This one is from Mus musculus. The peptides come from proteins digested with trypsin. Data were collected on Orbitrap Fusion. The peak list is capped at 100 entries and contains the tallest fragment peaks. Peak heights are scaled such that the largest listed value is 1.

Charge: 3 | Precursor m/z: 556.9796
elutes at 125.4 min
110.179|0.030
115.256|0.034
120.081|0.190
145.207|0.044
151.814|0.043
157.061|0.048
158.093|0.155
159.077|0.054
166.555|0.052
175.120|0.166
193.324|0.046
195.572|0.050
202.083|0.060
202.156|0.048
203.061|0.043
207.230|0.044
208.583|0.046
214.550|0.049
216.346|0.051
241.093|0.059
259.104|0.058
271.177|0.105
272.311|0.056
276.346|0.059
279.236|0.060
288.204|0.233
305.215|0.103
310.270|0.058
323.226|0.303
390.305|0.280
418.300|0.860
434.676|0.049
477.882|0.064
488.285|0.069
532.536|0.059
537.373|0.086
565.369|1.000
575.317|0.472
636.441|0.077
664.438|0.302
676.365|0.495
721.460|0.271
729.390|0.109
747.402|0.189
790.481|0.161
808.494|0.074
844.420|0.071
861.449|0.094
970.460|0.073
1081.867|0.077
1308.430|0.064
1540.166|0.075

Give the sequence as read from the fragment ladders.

The 3+ precursor at m/z 556.9796 corresponds to a neutral mass of 1667.917 Da.

The y-ion series, read from the C-terminus, with a start of 19.018 (water plus a proton):
y1 175.120: +156.102 = R
y2 288.204: +113.084 = L/I
y ion 575.317: +287.113 = a gap that may be T + W (this step gives no order)
y ion 676.365: +101.048 = T
y ion 747.402: +71.037 = A
y ion 861.449: +114.047 = N
How far from the last y ion to MH+? 807.48 = residues not identified by this step

b ladder (N-terminus first), start = proton (1.007):
b1 418.300: +417.293 = L/I with the terminal +304.21
b2 565.369: +147.069 = F
b3 664.438: +99.069 = V
b4 721.460: +57.022 = G
b5 808.494: +87.034 = S

Combined: [TMTpro]-LFVGSNAT[287.113 Da]LR. These steps give only the mass of each gap. Any L could be I.

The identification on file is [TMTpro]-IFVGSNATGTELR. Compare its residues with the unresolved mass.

287.113 = GTE (calculated 287.112)
The whole peptide comes to 1667.917 Da, against 1667.917 measured.

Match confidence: high, 99%
Explained peaks: immonium F (120.081); y1-NH3 (158.093); internal-TG (159.077); y1 (175.120); internal-SN (202.083); internal-GSN-H2O (241.093); internal-GSN (259.104); y2-NH3 (271.177); y2 (288.204); whole tag (305.215); a1 (390.305); b1 (418.300); a2 (537.373); b2 (565.369); y5 (575.317); a3 (636.441); b3 (664.438); y6 (676.365); b4 (721.460); y7-H2O (729.390); y7 (747.402); b5-H2O (790.481); b5 (808.494); y8-NH3 (844.420); y8 (861.449)